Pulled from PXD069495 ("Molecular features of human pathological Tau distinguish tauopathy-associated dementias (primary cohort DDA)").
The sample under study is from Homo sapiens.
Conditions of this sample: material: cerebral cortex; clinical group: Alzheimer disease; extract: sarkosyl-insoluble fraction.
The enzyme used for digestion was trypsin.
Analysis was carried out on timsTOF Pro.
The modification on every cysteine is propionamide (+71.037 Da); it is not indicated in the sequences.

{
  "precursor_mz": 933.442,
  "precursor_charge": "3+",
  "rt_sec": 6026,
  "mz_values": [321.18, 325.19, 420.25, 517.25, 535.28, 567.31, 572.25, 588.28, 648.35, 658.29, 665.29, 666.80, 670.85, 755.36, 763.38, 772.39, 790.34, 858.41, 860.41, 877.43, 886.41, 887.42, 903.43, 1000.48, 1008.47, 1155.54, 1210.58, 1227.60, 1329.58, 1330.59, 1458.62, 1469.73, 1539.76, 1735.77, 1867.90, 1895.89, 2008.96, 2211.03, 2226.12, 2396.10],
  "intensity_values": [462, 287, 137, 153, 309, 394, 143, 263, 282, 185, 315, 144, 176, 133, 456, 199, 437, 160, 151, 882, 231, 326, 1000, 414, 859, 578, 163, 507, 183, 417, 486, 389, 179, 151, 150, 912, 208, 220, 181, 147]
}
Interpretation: LMSANASDLPLNIECFMNDLDVSSK
How sure: 99%
Calculated monoisotopic mass: 2797.2973 Da
Matched intensity: 79%
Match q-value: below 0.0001
Protein's organism: Homo sapiens
Order not fixed by the main ion series: L1-A4, S7-D8, L11-N12, S23-K25
Peaks accounted for:
- y3 +SSK, 321.18
- y4 +V, 420.25
- y5 +D, 535.28
- y6 +L, 648.35
- y7 +D, 763.38
- y8 +N, 877.43
- y9 +M, 1008.47
- y10 +F, 1155.54
- y11 +C, 1329.58
- y11^2, 665.29
- y12 +E, 1458.62
- y16, 1895.89
- y17 +L, 2008.96
- y19 +SD, 2211.03
- y21 +NA, 2396.10
- b5, 517.25
- b6 +A, 588.28
- b8 +SD, 790.34
- b9 +L, 903.43
- b10 +P, 1000.48
- b12 +LN, 1227.60
- b14 +IE, 1469.73
- y8-NH3, 860.41
- b7-NH3, 658.29
- b9-NH3, 886.41
- b12-NH3, 1210.58
- int PLN, 325.19